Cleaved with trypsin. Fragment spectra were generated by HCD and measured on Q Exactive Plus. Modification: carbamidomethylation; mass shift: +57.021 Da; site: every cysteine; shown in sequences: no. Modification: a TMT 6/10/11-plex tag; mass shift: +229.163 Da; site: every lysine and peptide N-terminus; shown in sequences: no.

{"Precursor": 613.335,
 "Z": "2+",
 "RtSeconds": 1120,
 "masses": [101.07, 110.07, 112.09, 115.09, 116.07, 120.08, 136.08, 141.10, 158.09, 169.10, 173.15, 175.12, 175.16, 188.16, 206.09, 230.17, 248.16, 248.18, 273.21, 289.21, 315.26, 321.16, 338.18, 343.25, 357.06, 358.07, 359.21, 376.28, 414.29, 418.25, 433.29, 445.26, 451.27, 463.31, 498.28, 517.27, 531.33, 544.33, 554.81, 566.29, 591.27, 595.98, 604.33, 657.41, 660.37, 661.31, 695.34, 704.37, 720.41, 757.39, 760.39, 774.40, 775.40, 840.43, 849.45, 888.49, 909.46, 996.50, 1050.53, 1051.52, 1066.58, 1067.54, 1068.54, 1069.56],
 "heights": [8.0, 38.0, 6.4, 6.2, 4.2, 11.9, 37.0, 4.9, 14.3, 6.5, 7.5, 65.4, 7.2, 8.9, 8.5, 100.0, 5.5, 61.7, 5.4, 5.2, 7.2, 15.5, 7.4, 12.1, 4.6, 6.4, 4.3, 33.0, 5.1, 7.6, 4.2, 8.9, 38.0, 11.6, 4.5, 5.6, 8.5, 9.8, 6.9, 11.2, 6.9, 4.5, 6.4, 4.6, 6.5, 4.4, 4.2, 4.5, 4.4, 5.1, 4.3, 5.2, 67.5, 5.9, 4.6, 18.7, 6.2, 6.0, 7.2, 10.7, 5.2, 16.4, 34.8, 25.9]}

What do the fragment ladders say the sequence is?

In neutral form, the 2+ precursor at m/z 613.335 has a mass of 1224.655 Da.

y ions: C-terminus first, starting mass water plus a proton (19.018):
y1 175.12: +156.10 = R
y2 338.18: +163.06 = Y
y3 451.27: +113.09 = L/I
y4 566.29: +115.02 = D
y5 695.34: +129.05 = E
y7 909.46: +214.12 = possibly L/I + T (order not shown)
Step from the final y ion to the whole peptide (MH+): 316.20 = S with the terminal +229.16

From the N-terminus, the b series, with one proton (1.007) as its origin:
b2 418.25: +417.24 = possibly G + M, or S + T, after taking off the terminal +229.16 (order not shown)
b3 531.33: +113.08 = L/I
b4 660.37: +129.04 = E
b5 775.40: +115.03 = D
b6 888.49: +113.09 = L/I
Remainder from the last b ion to MH+ minus water: 319.16 = possibly R + Y (order not shown)

Given the precursor mass, the b ion at 418.25 and the y ion at 909.46 break bonds that are 101.04 apart: T

The matched peptide reads STIEDIYR and has a calculated mass of 1224.655 Da. Note that the steps do not separate L from I.

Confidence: almost certain
Annotation: 112.09 [imm R-NH3] | 136.08 [imm Y] | 158.09 [y1-NH3] | 175.12 [y1] | 230.17 [whole tag] | 289.21 [a1] | 321.16 [y2-NH3] | 338.18 [y2] | 418.25 [b2] | 451.27 [y3] | 531.33 [b3] | 566.29 [y4] | 604.33 [parent-H2O++] | 660.37 [b4] | 695.34 [y5] | 757.39 [b5-H2O] | 775.40 [b5] | 888.49 [b6] | 909.46 [y7]